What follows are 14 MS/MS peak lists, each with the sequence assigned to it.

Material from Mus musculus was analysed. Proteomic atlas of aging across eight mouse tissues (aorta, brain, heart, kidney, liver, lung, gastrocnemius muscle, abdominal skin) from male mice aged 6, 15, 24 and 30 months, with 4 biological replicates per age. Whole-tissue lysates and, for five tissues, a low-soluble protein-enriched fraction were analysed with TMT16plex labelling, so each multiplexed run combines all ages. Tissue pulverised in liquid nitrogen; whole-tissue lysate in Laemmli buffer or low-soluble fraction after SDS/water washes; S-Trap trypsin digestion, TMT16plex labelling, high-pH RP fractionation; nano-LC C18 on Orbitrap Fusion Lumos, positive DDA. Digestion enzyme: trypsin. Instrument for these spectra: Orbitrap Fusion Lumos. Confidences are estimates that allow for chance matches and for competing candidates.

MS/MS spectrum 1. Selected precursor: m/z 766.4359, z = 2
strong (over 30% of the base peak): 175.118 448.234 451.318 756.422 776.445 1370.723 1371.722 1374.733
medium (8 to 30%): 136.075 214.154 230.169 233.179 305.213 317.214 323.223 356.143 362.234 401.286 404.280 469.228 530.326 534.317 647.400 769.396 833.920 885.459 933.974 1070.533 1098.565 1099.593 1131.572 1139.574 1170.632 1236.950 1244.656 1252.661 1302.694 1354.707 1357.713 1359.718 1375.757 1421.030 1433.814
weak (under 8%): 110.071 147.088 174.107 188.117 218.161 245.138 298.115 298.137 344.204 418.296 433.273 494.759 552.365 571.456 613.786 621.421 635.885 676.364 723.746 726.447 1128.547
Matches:
- (tmtpro)-GATLEPEELLR (very strong, 99%)
Matched peaks: 175.118: y1, 305.213: cleaved tag, 356.143: int(EPE), 362.234: b1, 401.286: y3, 433.273: b2, 469.228: int(LEPE), 530.326: y4, 534.317: b3, 647.400: b4, 756.422: y6, 776.445: b5, 885.459: y7, 1099.593: y9, 1131.572: b8, 1170.632: y10, 1244.656: b9

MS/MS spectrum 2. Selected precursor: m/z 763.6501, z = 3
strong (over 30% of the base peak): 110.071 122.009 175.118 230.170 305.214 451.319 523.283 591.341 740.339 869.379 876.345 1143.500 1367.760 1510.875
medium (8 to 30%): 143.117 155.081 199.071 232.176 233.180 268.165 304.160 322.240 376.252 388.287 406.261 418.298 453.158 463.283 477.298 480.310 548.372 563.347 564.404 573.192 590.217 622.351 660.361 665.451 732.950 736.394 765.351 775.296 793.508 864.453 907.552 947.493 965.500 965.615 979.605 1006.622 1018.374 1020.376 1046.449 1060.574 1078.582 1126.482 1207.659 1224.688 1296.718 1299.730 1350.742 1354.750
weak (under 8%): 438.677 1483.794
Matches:
- [+304.2071]-TGQC[+45.9877]EC[+45.9877]QPGITGQHC[+45.9877]ER (strong, 90%)
Matched peaks: 110.071: imm H, 175.118: y1, 268.165: int(PGI), 304.160: y2, 305.214: cleaved tag, 406.261: b1, 438.677: y7++, 453.158: y3, 463.283: b2, 563.347: a3, 573.192: y4-NH3, 590.217: y4, 591.341: b3, 740.339: b4, 775.296: y6, 869.379: b5, 876.345: y7, 1018.374: b6, 1046.449: y9, 1126.482: y10-NH3, 1143.500: y10

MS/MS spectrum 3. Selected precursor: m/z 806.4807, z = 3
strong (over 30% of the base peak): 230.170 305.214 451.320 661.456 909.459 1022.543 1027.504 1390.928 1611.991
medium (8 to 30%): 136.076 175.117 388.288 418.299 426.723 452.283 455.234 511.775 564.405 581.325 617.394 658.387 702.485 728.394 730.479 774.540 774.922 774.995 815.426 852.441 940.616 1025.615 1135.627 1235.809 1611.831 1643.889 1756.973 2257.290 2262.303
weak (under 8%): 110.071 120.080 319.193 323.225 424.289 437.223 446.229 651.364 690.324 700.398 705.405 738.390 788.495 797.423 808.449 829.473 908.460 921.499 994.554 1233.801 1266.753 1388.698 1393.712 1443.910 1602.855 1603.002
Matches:
- (tmtpro)-FEFSPDPSK(tmtpro)IPIK(tmtpro) (very strong, 99%)
Matched peaks: 120.080: imm F, 305.214: cleaved tag, 424.289: a1, 451.320: y1, 452.283: b1, 564.405: y2, 581.325: b2, 617.394: int(PSK(tmtpro)), 661.456: y3, 700.398: a3, 728.394: b3, 730.479: int(PSK(tmtpro)I), 774.540: y4, 797.423: b4-H2O, 815.426: b4, 829.473: int(PDPSK(tmtpro)), 940.616: int(PSK(tmtpro)IPI), 1027.504: b6, 1390.928: y7, 1603.002: y9, 1643.889: b9, 1756.973: b10

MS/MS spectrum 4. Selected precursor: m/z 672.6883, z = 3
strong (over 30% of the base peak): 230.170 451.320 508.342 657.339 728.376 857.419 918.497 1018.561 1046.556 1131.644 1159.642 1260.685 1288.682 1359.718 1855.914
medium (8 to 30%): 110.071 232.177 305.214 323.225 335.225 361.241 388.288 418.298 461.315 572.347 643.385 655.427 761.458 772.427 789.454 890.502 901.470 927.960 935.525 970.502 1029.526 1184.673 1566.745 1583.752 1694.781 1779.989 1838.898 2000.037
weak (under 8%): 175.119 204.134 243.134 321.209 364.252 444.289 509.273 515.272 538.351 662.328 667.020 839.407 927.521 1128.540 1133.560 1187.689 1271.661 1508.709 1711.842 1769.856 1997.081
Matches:
- [+304.2071]-RQAEEQLEAC[+45.9877]GK[+304.2071] (strong, 90%)
Matched peaks: 243.134: int(LE), 305.214: cleaved tag, 451.320: y1, 461.315: b1, 508.342: y2, 515.272: b6-NH3++, 572.347: b2-NH3, 643.385: b3-NH3, 657.339: y3, 667.020: parent-NH3+++, 728.376: y4, 761.458: a4, 772.427: b4-NH3, 789.454: b4, 839.407: y5-H2O, 857.419: y5, 890.502: a5, 901.470: b5-NH3, 918.497: b5, 970.502: y6, 1018.561: a6, 1029.526: b6-NH3, 1046.556: b6, 1131.644: a7, 1159.642: b7, 1260.685: a8, 1271.661: b8-NH3, 1288.682: b8, 1359.718: b9, 1508.709: b10

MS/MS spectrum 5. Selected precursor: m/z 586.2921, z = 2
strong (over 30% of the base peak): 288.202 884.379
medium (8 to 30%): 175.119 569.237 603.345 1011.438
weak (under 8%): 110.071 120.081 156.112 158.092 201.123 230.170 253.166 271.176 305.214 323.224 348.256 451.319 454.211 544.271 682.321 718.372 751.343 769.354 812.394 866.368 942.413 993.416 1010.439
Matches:
- [+304.2071]-C[+45.9877]DLSDIR (strong, 90%)
Matched peaks: 158.092: y1-NH3, 175.119: y1, 201.123: int(LS), 271.176: y2-NH3, 288.202: y2, 305.214: cleaved tag, 454.211: b1, 569.237: b2, 603.345: y5, 682.321: b3, 718.372: y6, 751.343: b4-H2O, 769.354: b4, 866.368: b5-H2O, 884.379: b5

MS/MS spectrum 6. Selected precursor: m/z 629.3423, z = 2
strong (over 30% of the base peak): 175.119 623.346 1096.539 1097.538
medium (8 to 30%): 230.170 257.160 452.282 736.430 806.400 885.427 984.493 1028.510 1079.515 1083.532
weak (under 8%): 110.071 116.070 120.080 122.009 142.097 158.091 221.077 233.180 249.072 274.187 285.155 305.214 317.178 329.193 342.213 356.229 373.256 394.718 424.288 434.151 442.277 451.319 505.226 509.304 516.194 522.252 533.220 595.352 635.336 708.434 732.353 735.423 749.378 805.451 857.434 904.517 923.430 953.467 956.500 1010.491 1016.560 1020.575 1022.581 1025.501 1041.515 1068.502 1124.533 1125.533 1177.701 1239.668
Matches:
- [+304.2071]-FGNIC[+45.9877]VVR (strong, 90%)
Matched peaks: 120.080: imm F, 158.091: y1-NH3, 175.119: y1, 221.077: int(C[+45.9877]V-CO), 249.072: int(C[+45.9877]V), 257.160: y2-NH3, 274.187: y2, 285.155: int(GNI), 305.214: cleaved tag, 356.229: y3-NH3, 373.256: y3, 424.288: a1, 434.151: int(GNIC[+45.9877]), 452.282: b1, 505.226: y4-NH3, 509.304: b2, 522.252: y4, 595.352: a3, 623.346: b3, 635.336: y5, 708.434: a4, 732.353: y6-NH3, 736.430: b4, 749.378: y6, 806.400: y7, 857.434: a5, 885.427: b5, 956.500: a6, 984.493: b6

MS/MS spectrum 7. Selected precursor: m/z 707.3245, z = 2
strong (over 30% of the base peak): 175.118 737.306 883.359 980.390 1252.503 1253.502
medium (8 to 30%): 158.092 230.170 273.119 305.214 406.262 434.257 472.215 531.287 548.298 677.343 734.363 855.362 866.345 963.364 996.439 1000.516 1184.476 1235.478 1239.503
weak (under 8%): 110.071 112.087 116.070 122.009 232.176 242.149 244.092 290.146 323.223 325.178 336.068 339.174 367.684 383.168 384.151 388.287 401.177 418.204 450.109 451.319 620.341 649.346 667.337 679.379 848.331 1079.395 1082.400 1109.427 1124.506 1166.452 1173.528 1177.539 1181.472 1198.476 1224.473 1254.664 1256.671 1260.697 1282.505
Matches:
- [+304.2071]-ENEGC[+45.9877]LQDR (strong, 90%)
Matched peaks: 112.087: imm R-NH3, 158.092: y1-NH3, 175.118: y1, 242.149: int(LQ), 244.092: int(NE), 273.119: y2-NH3, 290.146: y2, 305.214: cleaved tag, 336.068: int(EGC[+45.9877]), 401.177: y3-NH3, 406.262: a1, 418.204: y3, 434.257: b1, 450.109: int(NEGC[+45.9877]), 531.287: y4, 548.298: b2, 649.346: a3, 677.343: b3, 734.363: b4, 737.306: y6, 848.331: y7-H2O, 855.362: a5, 866.345: y7, 883.359: b5, 963.364: y8-NH3, 980.390: y8, 996.439: b6, 1124.506: b7

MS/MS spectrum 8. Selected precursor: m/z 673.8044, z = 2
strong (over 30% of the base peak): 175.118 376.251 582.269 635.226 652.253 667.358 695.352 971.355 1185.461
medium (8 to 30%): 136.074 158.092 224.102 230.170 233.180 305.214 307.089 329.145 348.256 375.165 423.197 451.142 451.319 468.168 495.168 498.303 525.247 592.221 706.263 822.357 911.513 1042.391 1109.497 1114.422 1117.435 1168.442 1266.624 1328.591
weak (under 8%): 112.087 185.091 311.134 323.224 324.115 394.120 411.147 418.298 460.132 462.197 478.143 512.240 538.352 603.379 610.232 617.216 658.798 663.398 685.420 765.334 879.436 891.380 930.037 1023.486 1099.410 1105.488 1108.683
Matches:
- [+304.2071]-AC[+45.9877]GLPSGSC[+45.9877]R (strong, 90%)
Matched peaks: 112.087: imm R-NH3, 158.092: y1-NH3, 175.118: y1, 185.091: int(PS), 305.214: cleaved tag, 307.089: y2-NH3, 324.115: y2, 329.145: int(PSGS), 348.256: a1, 376.251: b1, 394.120: y3-NH3, 411.147: y3, 451.142: y4-NH3, 468.168: y4, 478.143: int(PSGSC[+45.9877]), 525.247: b2, 582.269: b3, 635.226: y6-NH3, 652.253: y6, 667.358: a4, 695.352: b4, 765.334: y7, 822.357: y8, 879.436: b6, 971.355: y9, 1023.486: b8

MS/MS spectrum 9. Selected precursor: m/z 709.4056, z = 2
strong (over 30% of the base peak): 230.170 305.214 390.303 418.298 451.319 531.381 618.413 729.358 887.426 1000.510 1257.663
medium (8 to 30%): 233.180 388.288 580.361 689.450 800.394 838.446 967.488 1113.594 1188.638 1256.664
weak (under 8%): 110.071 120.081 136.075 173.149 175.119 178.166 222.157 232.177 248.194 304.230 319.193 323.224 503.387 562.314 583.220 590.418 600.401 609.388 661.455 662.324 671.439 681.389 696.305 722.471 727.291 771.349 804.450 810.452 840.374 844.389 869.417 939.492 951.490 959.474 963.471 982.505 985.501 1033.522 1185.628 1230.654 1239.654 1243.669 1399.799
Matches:
- [+304.2071]-ILSAC[+45.9877]EK[+304.2071] (strong, 90%)
Matched peaks: 305.214: cleaved tag, 390.303: a1, 418.298: b1, 451.319: y1, 503.387: a2, 531.381: b2, 580.361: y2, 590.418: a3, 600.401: b3-H2O, 618.413: b3, 661.455: a4, 671.439: b4-H2O, 689.450: b4, 729.358: y3, 800.394: y4, 810.452: a5, 838.446: b5, 869.417: y5-H2O, 887.426: y5, 939.492: a6, 967.488: b6, 982.505: y6-H2O, 1000.510: y6

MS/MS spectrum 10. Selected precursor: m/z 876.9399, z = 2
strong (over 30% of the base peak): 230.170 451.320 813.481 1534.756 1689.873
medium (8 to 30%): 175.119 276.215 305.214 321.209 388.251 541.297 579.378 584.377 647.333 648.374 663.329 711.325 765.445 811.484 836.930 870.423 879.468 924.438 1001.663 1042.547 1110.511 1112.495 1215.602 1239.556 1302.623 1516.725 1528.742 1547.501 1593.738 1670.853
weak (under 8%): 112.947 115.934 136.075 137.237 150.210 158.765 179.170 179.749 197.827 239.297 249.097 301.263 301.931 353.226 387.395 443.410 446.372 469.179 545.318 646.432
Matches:
- (tmtpro)-M(ox)SGDYNGEQK(tmtpro) (strong, 90%)
Matched peaks: 136.075: imm Y, 305.214: cleaved tag, 451.320: y1, 579.378: y2, 647.333: b4-CH4SO, 711.325: b4, 765.445: y4, 924.438: b6-CH4SO, 1042.547: y6

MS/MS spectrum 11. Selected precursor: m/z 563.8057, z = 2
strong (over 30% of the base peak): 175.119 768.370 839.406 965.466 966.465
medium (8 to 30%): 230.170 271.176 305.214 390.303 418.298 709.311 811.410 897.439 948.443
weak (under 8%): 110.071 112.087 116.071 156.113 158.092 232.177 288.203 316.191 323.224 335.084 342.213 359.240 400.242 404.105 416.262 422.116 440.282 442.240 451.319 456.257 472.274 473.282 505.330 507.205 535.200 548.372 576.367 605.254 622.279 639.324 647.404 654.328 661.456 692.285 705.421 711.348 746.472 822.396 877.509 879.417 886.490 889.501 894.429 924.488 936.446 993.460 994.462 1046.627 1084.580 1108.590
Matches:
- [+304.2071]-ISC[+45.9877]GGAIR (strong, 90%)
Matched peaks: 112.087: imm R-NH3, 158.092: y1-NH3, 175.119: y1, 271.176: y2-NH3, 288.203: y2, 305.214: cleaved tag, 335.084: int(C[+45.9877]GGA), 342.213: y3-NH3, 359.240: y3, 390.303: a1, 416.262: y4, 418.298: b1, 456.257: y5-NH3, 473.282: y5, 505.330: b2, 605.254: y6-NH3, 622.279: y6, 654.328: b3, 692.285: y7-NH3, 709.311: y7, 711.348: b4, 768.370: b5, 811.410: a6, 839.406: b6

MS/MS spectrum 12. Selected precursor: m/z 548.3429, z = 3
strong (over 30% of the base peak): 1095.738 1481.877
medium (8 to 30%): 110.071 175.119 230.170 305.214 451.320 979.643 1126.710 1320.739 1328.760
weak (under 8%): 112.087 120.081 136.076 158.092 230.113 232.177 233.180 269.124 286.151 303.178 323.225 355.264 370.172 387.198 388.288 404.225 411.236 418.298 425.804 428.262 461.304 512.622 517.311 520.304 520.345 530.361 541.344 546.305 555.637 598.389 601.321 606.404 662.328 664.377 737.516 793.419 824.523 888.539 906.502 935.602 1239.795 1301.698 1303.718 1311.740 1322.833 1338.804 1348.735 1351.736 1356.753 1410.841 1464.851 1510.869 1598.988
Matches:
- (tmtpro)-K(tmtpro)LEFITQR (very strong, 99%)
Matched peaks: 112.087: imm R-NH3, 120.081: imm F, 158.092: y1-NH3, 175.119: y1, 286.151: y2-NH3, 303.178: y2, 305.214: cleaved tag, 387.198: y3-NH3, 404.225: y3, 425.804: b2++, 517.311: y4, 664.377: y5, 737.516: b1, 793.419: y6, 906.502: y7, 979.643: b3, 1126.710: b4, 1239.795: b5, 1322.833: b6-H2O

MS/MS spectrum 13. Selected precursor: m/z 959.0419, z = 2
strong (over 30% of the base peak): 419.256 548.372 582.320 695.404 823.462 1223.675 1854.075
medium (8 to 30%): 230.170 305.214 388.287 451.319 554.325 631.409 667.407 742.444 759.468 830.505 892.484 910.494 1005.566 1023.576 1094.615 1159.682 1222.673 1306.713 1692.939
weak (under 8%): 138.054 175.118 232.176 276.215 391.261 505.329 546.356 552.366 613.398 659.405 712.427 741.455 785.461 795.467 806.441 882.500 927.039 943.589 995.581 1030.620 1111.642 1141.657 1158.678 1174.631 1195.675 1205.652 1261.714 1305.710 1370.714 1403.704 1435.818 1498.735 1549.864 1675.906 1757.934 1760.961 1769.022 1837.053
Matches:
- (tmtpro)-NYIQSLAQM(ox)PK(tmtpro) (very strong, 99%)
Matched peaks: 305.214: cleaved tag, 391.261: a1, 419.256: b1, 451.319: y1, 548.372: y2, 554.325: a2, 582.320: b2, 631.409: y3-CH4SO, 667.407: a3, 695.404: b3, 759.468: y4-CH4SO, 795.467: a4, 806.441: b4-NH3, 823.462: b4, 830.505: y5-CH4SO, 882.500: a5, 892.484: b5-H2O, 910.494: b5, 927.039: parent-CH4SO++, 943.589: y6-CH4SO, 995.581: a6, 1005.566: b6-H2O, 1023.576: b6, 1030.620: y7-CH4SO, 1094.615: b7, 1158.678: y8-CH4SO, 1205.652: b8-NH3, 1222.673: b8, 1305.710: b9-CH4SO

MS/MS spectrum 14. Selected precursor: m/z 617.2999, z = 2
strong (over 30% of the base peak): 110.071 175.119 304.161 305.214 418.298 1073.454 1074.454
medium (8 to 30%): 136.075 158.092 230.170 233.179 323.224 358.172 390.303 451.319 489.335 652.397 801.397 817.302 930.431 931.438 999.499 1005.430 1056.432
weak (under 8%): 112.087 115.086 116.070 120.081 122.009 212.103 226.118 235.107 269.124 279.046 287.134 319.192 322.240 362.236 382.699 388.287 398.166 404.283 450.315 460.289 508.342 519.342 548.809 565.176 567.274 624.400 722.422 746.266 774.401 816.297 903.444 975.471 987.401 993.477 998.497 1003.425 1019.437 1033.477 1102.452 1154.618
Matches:
- [+304.2071]-IAYC[+45.9877]EER (strong, 90%)
Matched peaks: 112.087: imm R-NH3, 136.075: imm Y, 158.092: y1-NH3, 175.119: y1, 287.134: y2-NH3, 304.161: y2, 305.214: cleaved tag, 390.303: a1, 418.298: b1, 489.335: b2, 565.176: y4-NH3, 624.400: a3, 652.397: b3, 801.397: b4, 816.297: y6, 930.431: b5